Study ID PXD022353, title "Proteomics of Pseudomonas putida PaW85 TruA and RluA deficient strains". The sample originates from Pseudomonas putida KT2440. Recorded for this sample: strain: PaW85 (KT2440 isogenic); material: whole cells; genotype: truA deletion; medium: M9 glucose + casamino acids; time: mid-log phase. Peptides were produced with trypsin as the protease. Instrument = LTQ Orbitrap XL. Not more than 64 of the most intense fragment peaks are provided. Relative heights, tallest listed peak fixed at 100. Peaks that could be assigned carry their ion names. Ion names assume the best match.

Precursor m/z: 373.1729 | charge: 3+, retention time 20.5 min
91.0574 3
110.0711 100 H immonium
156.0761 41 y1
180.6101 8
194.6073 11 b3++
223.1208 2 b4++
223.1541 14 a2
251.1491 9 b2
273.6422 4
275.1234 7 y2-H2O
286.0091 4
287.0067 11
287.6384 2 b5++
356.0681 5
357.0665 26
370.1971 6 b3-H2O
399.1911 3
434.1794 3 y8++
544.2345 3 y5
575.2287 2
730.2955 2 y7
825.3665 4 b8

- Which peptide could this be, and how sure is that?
  1) HIHGEGGHHH | 99%

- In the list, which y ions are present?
  y1, y5, y7 and y8.

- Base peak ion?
  At m/z 110.0711 the ion is H immonium, which denotes the immonium ion of histidine.